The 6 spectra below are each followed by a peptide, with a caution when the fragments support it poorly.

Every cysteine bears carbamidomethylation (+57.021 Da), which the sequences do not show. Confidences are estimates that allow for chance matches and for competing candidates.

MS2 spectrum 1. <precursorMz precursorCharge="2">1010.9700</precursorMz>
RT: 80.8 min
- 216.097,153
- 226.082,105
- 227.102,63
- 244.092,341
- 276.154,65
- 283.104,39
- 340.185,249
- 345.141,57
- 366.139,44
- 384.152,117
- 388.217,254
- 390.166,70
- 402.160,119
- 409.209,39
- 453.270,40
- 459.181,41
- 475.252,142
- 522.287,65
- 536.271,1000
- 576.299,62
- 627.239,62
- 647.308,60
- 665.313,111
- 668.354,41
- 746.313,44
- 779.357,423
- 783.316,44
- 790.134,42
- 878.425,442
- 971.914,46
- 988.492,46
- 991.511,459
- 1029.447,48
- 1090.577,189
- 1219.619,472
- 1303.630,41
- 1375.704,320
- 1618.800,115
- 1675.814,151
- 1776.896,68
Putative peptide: NETGGGEGVEVLVNEPYEK picked at isotope +1
Confidence in the match: high
Explained intensity: 79%
Bonds covered: 13 of 18
Annotated peaks:
| m/z | ion |
|---|---|
| 216.097 | a2 |
| 226.082 | b2-H2O |
| 227.102 | int EP |
| 244.092 | b2 |
| 276.154 | y2 |
| 345.141 | b3 |
| 384.152 | b4-H2O |
| 390.166 | int EPY |
| 402.160 | b4 |
| 459.181 | b5 |
| 536.271 | y4 |
| 627.239 | b7-H2O |
| 647.308 | y5-H2O |
| 665.313 | y5 |
| 779.357 | y6 |
| 878.425 | y7 |
| 991.511 | y8 |
| 1029.447 | b11 |
| 1090.577 | y9 |
| 1219.619 | y10 |
| 1375.704 | y12 |
| 1618.800 | y15 |
| 1675.814 | y16 |

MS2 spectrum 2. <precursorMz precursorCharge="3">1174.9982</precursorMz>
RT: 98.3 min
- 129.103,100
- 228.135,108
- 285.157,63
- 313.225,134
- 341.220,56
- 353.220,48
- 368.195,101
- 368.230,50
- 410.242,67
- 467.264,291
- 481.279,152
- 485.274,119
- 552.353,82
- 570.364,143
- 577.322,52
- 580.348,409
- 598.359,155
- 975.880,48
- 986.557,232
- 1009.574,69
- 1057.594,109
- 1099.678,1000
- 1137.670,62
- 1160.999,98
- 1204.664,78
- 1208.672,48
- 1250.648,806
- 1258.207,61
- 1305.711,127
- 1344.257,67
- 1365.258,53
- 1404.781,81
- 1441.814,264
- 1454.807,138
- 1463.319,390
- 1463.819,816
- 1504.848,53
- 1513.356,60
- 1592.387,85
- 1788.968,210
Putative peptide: IGGIGTVPVGR(+0.98)VETGVLKPGMVVTFAPVNVTTEVK
Confidence in the match: high
Explained intensity: 54%
Bonds covered: 13 of 34
Annotated peaks:
| m/z | ion |
|---|---|
| 129.103 | y1-H2O |
| 228.135 | b3 |
| 285.157 | int GGIG |
| 313.225 | a4 |
| 341.220 | b4 |
| 353.220 | int VPVG |
| 410.242 | int PVNV |
| 481.279 | b6-H2O |
| 570.364 | a7 |
| 577.322 | y5 |
| 580.348 | b7-H2O |
| 598.359 | b7 |
| 986.557 | y9 |
| 1057.594 | y10 |
| 1204.664 | y11 |
| 1208.672 | y23^2 |
| 1258.207 | y24^2 |
| 1305.711 | y12 |
| 1365.258 | y26^2 |
| 1404.781 | y13 |
| 1454.807 | y28-NH3^2 |
| 1463.319 | y28^2 |
| 1463.819 | y28^2 M+1 |
| 1788.968 | y17 |

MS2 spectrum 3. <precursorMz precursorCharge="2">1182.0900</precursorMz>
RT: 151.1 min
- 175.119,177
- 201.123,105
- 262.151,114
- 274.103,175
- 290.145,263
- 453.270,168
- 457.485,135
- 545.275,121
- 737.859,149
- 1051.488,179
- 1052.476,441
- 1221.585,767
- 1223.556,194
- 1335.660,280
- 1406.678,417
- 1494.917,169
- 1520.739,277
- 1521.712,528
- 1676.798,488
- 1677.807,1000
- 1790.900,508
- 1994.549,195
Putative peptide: GSELWLGVDALGLNIYEQN(+0.98)DR
Confidence in the match: low
Other possibilities: GSELWLGVDALGLNIYEQNDR picked at isotope +1 - very low; GSELWLGVDALGLN(+0.98)IYEQNDR - very low; GSELWLGVDALGLNIYEQ(+0.98)NDR - very low
Annotated peaks, assuming the first:
| m/z | ion |
|---|---|
| 175.119 | y1 |
| 274.103 | b3 |
| 290.145 | y2 |
| 1052.476 | y8 |
| 1335.660 | y11 |
| 1406.678 | y12 |
| 1521.712 | y13 |
| 1677.807 | y15 |
| 1790.900 | y16 |

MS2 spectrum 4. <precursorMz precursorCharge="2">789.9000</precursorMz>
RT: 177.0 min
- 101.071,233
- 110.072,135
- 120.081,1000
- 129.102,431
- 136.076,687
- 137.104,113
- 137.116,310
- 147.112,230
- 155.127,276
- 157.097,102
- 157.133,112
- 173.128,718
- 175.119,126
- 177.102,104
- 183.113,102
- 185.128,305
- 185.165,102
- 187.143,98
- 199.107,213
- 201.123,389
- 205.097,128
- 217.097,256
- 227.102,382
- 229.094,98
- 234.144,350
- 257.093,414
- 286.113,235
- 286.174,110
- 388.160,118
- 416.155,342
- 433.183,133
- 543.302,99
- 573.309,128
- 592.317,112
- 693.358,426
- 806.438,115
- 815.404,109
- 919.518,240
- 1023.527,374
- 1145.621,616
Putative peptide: FGGGNPELLTQMVSK picked at isotope +1
Confidence in the match: high
Other possibilities: FGGGN(+0.98)PELLTQMVSK - very low
Explained intensity: 47%
Bonds covered: 8 of 14
Annotated peaks, assuming the first:
| m/z | ion |
|---|---|
| 101.071 | imm Q |
| 120.081 | imm F |
| 129.102 | y1-H2O |
| 147.112 | y1 |
| 177.102 | a2 |
| 205.097 | b2 |
| 229.094 | int GGN |
| 234.144 | y2 |
| 286.113 | int GGGN |
| 416.155 | b5-NH3 |
| 433.183 | b5 |
| 573.309 | y10^2 |
| 592.317 | y5 |
| 693.358 | y6 |
| 806.438 | y7 |
| 919.518 | y8 |
| 1145.621 | y10 |

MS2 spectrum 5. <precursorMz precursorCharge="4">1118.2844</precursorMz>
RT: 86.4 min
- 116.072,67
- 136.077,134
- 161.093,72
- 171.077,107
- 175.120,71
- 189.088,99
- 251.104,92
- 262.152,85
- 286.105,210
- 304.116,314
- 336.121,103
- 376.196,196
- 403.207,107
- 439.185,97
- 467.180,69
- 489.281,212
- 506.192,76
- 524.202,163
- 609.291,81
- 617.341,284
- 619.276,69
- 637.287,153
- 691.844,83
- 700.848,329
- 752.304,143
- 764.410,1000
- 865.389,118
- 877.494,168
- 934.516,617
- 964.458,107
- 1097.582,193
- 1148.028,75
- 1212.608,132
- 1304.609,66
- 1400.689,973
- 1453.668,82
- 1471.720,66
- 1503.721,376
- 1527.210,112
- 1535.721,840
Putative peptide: VDALIDEIDFLRTLYDAELSQMQSHISDTSVVLSM(+15.99)DNNR
Confidence in the match: low
Annotated peaks:
| m/z | ion |
|---|---|
| 136.077 | imm Y |
| 175.120 | y1 |
| 286.105 | int SDT-H2O |
| 304.116 | int SDT |
| 403.207 | y3 |
| 752.304 | y6 |
| 865.389 | y7 |
| 964.458 | y8 |
| 1453.668 | y13 |
| 1503.721 | y27-CH4SO^2 |
| 1527.210 | y27-NH3^2 |
| 1535.721 | y27^2 |

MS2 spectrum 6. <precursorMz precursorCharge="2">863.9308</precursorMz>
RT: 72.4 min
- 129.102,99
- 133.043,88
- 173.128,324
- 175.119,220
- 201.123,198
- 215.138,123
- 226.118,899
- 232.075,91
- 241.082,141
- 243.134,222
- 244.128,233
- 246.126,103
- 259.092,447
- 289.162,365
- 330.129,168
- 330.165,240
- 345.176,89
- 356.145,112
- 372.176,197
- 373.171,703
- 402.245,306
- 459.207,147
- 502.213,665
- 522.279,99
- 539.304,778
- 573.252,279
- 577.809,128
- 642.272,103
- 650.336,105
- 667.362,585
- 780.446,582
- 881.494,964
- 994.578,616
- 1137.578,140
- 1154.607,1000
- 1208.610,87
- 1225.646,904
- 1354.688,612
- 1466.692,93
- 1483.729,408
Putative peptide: (+43.01)-SIEEACLTLQHLNR
Confidence in the match: very high
Explained intensity: 90%
Bonds covered: 12 of 13
Annotated peaks:
| m/z | ion |
|---|---|
| 133.043 | imm C(cam) |
| 175.119 | y1 |
| 215.138 | int LT |
| 226.118 | b2-H2O |
| 232.075 | int AC |
| 241.082 | int EE-H2O |
| 243.134 | int IE |
| 244.128 | b2 |
| 259.092 | int EE |
| 289.162 | y2 |
| 330.129 | int EEA |
| 345.176 | a3 |
| 372.176 | int IEE |
| 373.171 | b3 |
| 402.245 | y3 |
| 502.213 | b4 |
| 522.279 | y4-NH3 |
| 539.304 | y4 |
| 573.252 | b5 |
| 577.809 | y9^2 |
| 650.336 | y5-NH3 |
| 667.362 | y5 |
| 780.446 | y6 |
| 881.494 | y7 |
| 994.578 | y8 |
| 1137.578 | y9-NH3 |
| 1154.607 | y9 |
| 1208.610 | y10-NH3 |
| 1225.646 | y10 |
| 1354.688 | y11 |
| 1466.692 | y12-NH3 |
| 1483.729 | y12 |

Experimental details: Sample origin: Homo sapiens. Protein digestion was performed with trypsin. Fragmentation used: HCD.